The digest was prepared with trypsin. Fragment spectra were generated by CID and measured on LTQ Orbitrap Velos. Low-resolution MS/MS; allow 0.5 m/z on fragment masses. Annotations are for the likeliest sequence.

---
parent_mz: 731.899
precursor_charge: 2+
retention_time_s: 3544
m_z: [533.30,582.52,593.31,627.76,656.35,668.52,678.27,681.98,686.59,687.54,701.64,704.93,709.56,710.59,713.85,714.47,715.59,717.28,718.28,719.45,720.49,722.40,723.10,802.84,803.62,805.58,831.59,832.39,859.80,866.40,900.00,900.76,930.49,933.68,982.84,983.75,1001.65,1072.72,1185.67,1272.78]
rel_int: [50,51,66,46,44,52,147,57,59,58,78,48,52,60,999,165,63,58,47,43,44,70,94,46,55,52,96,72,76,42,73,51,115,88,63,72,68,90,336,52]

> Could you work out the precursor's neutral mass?
It is 1461.783 Da, since (m/z − 1.00728) × 2 gives that value.

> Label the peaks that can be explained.
b9	831.59
b11	1001.65
b12	1072.72
b13	1185.67
b14	1272.78
y10 or b10	930.49
precursor-H2O++	723.10

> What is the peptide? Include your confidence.
GFGGLTGQIVAALSTA
ID confidence: very strong
Close rivals: none

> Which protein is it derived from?
Proteoglycan 4 (PRG4, Q92954), residues 1235 to 1250.

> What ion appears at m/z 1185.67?
Peak m/z 1185.67 -> b13: the first 13 residues (GFGGLTGQIVAAL), charge 1+.

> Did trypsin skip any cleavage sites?
There are none.